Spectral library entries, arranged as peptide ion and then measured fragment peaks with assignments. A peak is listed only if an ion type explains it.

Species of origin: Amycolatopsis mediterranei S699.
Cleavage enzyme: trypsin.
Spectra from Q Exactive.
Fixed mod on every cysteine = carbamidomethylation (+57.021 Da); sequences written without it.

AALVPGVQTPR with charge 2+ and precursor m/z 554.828
84.045/4% = immonium Q-NH3;
86.097/61% = immonium L/I;
101.071/3% = immonium Q;
115.087/3% = a2;
127.087/1% = int. PG-CO;
143.081/7% = b2;
155.081/4% = int. PG;
157.134/5% = int. AL-CO;
158.092/2% = y1-NH3;
175.119/9% = y1;
185.129/4% = int. AL;
185.165/6% = int. LV-CO;
197.128/3% = int. VP;
213.159/1% = int. LV;
255.146/1% = y2-NH3;
256.165/47% = b3;
272.170/2% = y2;
327.238/7% = a4;
355.233/3% = b4;
377.713/24% = y7^2+;
382.207/1% = int. PGVQ;
501.283/3% = y4;
657.368/7% = y6;
736.406/1% = y7-H2O;
737.392/1% = y7-NH3;
754.420/100% = y7;
853.484/4% = y8
Estimated probability: 0.99

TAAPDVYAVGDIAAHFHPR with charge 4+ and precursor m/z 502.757
143.118/32% = int. AV-CO;
145.097/27% = a2;
171.113/8% = int. AV;
173.092/31% = b2;
175.119/12% = y1;
213.087/38% = int. PD;
244.130/9% = b3;
272.121/10% = int. VGD;
272.172/61% = y2;
284.122/7% = int. APD;
286.138/19% = int. GDI;
312.154/29% = int. PDV;
347.180/20% = y5^2+;
357.177/8% = int. GDIA;
382.700/7% = y6^2+;
409.229/32% = y3;
418.219/12% = y7^2+;
474.758/27% = y8^2+;
537.271/21% = b6-H2O;
555.276/43% = b6;
556.296/47% = y4;
560.785/100% = y10^2+;
610.317/34% = y11^2+;
645.833/27% = y12^2+;
693.357/50% = y5;
718.337/21% = b7;
727.371/9% = y13^2+;
764.391/38% = y6;
771.359/7% = b8-H2O;
835.428/46% = y7;
948.516/10% = y8;
1120.575/15% = y10
Estimated probability: 0.99